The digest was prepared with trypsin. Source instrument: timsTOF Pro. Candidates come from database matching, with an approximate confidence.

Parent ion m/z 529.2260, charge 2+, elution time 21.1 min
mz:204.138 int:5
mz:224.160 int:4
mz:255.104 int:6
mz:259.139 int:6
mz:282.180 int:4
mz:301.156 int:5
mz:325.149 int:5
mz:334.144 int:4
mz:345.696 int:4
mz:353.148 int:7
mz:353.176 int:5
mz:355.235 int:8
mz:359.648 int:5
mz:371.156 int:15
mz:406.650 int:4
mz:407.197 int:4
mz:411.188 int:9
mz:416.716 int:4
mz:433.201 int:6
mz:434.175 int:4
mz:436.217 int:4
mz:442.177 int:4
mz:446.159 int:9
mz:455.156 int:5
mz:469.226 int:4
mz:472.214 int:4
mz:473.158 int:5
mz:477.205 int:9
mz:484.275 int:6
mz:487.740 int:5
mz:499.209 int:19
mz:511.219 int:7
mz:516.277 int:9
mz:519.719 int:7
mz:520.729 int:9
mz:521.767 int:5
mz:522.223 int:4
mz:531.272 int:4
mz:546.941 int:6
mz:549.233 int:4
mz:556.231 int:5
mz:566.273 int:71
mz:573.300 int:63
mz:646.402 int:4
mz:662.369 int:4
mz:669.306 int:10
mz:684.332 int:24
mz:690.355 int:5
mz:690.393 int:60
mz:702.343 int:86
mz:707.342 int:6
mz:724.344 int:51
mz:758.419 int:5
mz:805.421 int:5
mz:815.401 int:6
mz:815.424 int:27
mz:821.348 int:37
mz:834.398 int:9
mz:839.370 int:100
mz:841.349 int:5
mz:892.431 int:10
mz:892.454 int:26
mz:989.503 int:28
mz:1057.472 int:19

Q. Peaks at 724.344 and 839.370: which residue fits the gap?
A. Here the gap is 115.026, a match for aspartate (D) with its residue mass of 115.027.

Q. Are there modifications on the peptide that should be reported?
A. No, none to report.

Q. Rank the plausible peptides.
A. SMDGTPYMR
Probability correct: 99%

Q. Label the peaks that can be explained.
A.
- DGTP internal, 371.156
- y(7)-H2O++, 411.188
- y(3), 469.226
- y(8)-NH3++, 477.205
- y(4), 566.273
- y(6), 724.344
- y(7)-H2O, 821.348
- y(7), 839.370
Looks chimeric with: GALIEGPSGAGK (2+, m/z 528.79): b(4) 355.235, b(5) 484.275, y(6) 516.277, y(7) 573.300, y(8) 702.343, y(9) 815.424